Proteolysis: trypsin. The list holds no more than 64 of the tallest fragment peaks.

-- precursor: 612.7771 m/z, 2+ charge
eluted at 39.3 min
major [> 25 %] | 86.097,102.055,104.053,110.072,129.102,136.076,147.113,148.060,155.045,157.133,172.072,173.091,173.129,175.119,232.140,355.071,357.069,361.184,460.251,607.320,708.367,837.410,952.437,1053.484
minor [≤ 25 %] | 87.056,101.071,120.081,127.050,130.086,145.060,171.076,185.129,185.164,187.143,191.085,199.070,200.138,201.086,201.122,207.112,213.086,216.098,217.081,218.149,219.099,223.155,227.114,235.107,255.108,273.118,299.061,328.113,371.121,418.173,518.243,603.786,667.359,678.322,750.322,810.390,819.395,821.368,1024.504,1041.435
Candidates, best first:
#1 GNTDETFVEGR (0.99)
Calculated mass: 1223.5418 Da; Matched intensity: 42%; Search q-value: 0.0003; Measured neutral mass: 1223.540 Da
Peak annotations: {"immonium N": 87.056, "immonium E": 102.055, "immonium F": 120.081, "b2-NH3": 155.045, "b2": 172.072, "y1": 175.119, "y2": 232.140, "b3-H2O": 255.108, "b3": 273.118, "y3": 361.184, "b4-NH3": 371.121, "y4": 460.251, "y9-H2O++": 518.243, "y5": 607.320, "y6": 708.367, "y7-H2O": 819.395, "y7": 837.410, "y8": 952.437, "y9": 1053.484}